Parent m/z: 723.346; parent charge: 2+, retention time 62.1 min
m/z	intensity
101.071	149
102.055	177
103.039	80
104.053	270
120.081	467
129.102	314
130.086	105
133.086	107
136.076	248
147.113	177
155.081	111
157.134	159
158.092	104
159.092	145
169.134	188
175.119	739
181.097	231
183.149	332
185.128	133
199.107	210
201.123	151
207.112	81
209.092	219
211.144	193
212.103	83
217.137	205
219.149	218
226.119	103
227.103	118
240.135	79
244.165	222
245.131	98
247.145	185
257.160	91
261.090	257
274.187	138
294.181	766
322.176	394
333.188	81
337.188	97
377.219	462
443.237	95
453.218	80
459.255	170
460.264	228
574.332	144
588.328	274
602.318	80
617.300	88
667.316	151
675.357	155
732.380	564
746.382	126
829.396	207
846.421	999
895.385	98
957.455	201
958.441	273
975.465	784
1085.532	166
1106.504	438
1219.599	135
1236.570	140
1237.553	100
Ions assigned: y8 (846.421), y9 (975.465), y1 (175.119), y7 (732.380), y10 (1106.504), b3-H2O (322.176), int(PL-CO) (183.149), y5 (588.328), y9-NH3 (958.441), immonium M (104.053), int(ME) (261.090), y3 (460.264), b2-H2O (209.092), a2 (199.107), y8-NH3 (829.396), int(LM-CO) (217.137), y9-H2O (957.455), int(PL) (211.144), a1 (102.055), y6 (675.357), immonium W (159.092), y2 (274.187), y11 (1219.599), b2 (227.103), y1-NH3 (158.092), int(LM) (245.131), y3-NH3 (443.237), y2-NH3 (257.160), b4-H2O (453.218)
Plausible peptides:
1. EPLMENGSGAWVR: 0.99
Chemical formula: C62H96N18O20S | Theoretical neutral mass: 1444.6769 Da | Matched intensity: 56% | Backbone bonds with an ion: 10 of 12

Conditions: The specimen is from Homo sapiens. Recorded for this sample: material: primary macrophages; treatment: influenza A virus infection (H3N2 Udorn); time: 6 h; extract: phosphopeptide enrichment (iron affinity); method: Q Exactive positive DDA top10 HCD, 110 min gradient. The technique used to fragment the peptides was HCD.